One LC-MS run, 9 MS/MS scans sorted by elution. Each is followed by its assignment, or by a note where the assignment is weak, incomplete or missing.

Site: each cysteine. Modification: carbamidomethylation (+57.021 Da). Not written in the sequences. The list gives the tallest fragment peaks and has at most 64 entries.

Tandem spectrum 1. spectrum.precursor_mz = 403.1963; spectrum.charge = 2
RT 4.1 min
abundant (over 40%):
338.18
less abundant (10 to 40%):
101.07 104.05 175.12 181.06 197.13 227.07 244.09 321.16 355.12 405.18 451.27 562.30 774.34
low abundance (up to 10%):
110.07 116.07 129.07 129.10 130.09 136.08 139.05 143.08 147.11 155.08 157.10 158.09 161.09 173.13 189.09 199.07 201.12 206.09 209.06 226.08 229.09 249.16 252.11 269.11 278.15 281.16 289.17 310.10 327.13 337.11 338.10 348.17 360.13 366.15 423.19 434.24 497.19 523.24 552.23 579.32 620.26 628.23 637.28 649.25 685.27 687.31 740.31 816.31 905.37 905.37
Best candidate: not identified

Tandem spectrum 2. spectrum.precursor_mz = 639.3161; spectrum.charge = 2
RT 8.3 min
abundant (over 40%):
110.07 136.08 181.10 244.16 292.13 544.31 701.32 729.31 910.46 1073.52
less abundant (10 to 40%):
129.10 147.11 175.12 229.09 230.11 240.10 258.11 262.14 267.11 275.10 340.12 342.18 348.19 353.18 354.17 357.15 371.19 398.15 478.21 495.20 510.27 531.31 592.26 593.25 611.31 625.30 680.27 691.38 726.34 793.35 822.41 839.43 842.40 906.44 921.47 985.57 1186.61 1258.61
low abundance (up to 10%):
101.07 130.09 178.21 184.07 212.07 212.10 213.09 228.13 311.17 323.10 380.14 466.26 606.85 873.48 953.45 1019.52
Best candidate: NNQVMFPVNSK - high
Modifications: none
Molecular formula: C55H88N16O17S
Marked peaks:
147.11 y_1
348.19 y_3
544.31 y_5
691.38 y_6
822.41 y_7
229.09 b_2
357.15 b_3
129.10 y_1-H2O
130.09 y_1-NH3
212.07 b_2-NH3
340.12 b_3-NH3
101.07 Imm-Q

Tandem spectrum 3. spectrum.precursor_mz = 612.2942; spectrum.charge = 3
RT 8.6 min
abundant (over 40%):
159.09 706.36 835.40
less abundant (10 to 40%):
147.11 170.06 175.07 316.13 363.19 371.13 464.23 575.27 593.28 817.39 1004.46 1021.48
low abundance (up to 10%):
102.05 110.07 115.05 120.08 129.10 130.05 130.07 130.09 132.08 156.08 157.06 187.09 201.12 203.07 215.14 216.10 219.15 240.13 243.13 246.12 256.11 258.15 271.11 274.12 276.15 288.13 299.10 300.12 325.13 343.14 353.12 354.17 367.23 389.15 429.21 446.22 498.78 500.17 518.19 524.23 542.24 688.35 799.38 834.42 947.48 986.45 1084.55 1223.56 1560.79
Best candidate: no peptide assigned

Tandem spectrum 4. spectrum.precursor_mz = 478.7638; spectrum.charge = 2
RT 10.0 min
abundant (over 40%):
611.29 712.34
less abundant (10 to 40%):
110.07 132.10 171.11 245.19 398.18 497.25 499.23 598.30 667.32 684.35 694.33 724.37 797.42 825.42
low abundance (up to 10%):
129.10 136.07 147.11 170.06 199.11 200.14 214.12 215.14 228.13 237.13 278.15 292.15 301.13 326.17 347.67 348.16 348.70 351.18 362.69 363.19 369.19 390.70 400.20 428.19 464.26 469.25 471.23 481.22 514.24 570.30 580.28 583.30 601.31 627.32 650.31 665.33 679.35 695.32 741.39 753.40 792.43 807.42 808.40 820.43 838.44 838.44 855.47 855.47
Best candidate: unidentified

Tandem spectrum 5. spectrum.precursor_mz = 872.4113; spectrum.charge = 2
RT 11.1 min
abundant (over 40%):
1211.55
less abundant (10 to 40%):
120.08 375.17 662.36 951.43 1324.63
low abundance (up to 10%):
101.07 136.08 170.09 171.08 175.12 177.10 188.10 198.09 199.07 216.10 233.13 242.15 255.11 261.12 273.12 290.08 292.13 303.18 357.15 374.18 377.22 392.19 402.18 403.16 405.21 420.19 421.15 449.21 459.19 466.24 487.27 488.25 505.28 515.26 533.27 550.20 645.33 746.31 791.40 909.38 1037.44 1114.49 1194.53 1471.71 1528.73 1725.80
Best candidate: no confident match

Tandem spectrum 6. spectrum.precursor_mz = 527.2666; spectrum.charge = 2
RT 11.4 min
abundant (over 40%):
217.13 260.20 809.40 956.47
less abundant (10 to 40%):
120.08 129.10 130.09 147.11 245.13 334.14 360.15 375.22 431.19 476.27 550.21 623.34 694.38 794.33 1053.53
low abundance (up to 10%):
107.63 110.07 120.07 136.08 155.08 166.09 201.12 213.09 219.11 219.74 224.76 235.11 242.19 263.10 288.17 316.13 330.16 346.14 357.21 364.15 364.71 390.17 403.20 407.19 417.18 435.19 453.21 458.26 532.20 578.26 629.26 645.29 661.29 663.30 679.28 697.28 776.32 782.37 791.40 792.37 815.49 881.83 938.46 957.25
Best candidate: unknown

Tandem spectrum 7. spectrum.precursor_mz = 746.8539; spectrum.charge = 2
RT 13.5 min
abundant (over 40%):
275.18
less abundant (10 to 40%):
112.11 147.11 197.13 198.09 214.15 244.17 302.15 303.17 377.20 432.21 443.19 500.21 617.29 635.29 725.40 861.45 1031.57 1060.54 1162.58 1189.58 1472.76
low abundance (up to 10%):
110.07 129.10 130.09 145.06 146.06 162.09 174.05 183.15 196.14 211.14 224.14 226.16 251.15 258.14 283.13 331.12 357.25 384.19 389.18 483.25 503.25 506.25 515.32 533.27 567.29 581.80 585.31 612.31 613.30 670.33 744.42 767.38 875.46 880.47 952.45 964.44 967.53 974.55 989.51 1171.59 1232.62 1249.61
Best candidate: no confident match

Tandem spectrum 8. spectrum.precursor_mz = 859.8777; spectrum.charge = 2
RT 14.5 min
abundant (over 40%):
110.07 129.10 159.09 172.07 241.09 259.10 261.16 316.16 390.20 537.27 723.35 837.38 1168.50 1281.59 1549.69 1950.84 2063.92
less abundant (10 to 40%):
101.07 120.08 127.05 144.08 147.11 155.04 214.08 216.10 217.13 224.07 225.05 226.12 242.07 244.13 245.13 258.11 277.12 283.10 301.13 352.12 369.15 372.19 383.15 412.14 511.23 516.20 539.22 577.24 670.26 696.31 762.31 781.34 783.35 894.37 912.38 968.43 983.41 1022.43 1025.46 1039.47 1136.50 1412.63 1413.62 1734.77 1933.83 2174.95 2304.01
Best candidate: no peptide assigned

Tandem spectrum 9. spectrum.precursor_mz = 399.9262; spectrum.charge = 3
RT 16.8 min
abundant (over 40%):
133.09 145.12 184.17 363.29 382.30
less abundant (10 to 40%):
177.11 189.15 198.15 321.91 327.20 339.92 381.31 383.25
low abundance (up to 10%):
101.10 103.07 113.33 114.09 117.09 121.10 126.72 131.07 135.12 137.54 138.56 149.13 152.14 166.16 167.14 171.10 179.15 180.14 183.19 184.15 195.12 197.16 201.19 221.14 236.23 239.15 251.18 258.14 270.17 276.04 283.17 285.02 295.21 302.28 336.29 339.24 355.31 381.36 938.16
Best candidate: no confident match

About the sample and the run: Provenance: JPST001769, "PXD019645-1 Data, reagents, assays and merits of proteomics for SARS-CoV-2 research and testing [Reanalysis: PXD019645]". The data also served to build spectral libraries for DIA and PRM assays of SARS-CoV-2 proteins. Cell line proteomes, likely fractionated for deep coverage and in part stable isotope labelled; LC-MS/MS on Orbitrap Fusion Lumos; reprocessed with MaxQuant. Proteolysis: trypsin. Spectrometer: Orbitrap Fusion Lumos.